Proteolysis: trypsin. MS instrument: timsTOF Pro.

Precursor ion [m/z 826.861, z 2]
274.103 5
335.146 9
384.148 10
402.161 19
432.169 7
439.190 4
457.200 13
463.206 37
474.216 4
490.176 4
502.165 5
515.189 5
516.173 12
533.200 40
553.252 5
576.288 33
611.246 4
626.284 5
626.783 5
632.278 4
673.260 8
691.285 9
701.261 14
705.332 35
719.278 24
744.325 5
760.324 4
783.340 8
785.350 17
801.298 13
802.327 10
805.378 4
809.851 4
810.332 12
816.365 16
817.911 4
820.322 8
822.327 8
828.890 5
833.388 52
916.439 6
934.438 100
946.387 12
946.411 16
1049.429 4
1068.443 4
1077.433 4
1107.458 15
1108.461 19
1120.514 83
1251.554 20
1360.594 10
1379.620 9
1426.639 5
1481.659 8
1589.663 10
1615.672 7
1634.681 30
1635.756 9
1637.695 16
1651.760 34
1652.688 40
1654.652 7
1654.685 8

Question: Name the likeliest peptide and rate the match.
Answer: GDTQMWTQEIQC[Carbamidomethyl]R
Confidence in the match: very strong, 99%
Could also be: none found

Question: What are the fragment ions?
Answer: 335.146 [y2+]; 463.206 [y3+]; 576.288 [y4+]; 705.332 [y5+]; 833.388 [y6+]; 934.438 [y7+]; 1120.514 [y8+]; 1251.554 [y9+]; 626.284 [y9++]; 1379.620 [y10+]; 274.103 [b3+]; 402.161 [b4+]; 533.200 [b5+]; 719.278 [b6+]; 820.322 [b7+]; 1077.433 [b9+]; 816.365 [y6-NH3+]; 384.148 [b4-H2O+]; 515.189 [b5-H2O+]; 516.173 [b5-NH3+]; 701.261 [b6-H2O+]; 691.285 [a6+]; 1049.429 [a9+]; 626.783 [y9++ iso1]

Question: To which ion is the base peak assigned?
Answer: m/z 934.438 corresponds to y7+, i.e. the last 7 residues (TQEIQCR), charge 1+.

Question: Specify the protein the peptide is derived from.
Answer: Deleted in malignant brain tumors 1 protein-like (LOC113072999, A0A6P6MZ93, Carassius auratus), residues 832 to 844 (not unique: other genes encoding it, 90).

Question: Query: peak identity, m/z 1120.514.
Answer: What appears at m/z 1120.514 is y8+, namely the last 8 residues (WTQEIQCR), charge 1+.